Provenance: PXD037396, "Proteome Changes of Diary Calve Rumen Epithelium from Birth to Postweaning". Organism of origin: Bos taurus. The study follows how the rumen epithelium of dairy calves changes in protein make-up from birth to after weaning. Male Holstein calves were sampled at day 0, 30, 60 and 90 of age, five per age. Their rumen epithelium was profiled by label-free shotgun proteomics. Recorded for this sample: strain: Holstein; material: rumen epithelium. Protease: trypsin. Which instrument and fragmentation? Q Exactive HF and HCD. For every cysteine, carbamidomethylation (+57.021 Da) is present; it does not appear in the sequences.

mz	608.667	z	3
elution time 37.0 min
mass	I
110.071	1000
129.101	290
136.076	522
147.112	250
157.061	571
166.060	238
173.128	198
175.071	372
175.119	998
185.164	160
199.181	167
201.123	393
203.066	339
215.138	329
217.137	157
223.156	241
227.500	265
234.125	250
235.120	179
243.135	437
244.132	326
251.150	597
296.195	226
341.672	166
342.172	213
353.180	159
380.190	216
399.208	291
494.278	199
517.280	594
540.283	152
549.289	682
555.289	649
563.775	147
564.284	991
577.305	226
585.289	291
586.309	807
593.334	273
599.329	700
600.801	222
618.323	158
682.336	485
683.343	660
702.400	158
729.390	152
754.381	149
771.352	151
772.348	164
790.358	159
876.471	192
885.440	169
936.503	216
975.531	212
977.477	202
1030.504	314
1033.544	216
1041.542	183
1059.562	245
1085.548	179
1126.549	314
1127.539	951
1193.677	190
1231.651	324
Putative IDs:
1) LHTAAVPTPPHWLVER - 85%
Mods: none; Calculated mass: 1822.9842 Da; Backbone bonds with an ion: 7 of 15; Precursor neutral mass: 1822.979 Da; Specificity: one end was not made by the enzyme; Order taken from the database: L1-H2, T3-A5, P7-T8, P10-H11, W12-E15
Assignments: 110.071: immonium H | 175.119: y1 | 223.156: a2 | 251.150: b2 | 494.278: b5 | 517.280: y8²⁺ | 593.334: b6 | 702.400: y5 | 936.503: y7 | 1033.544: y8 | 1231.651: y10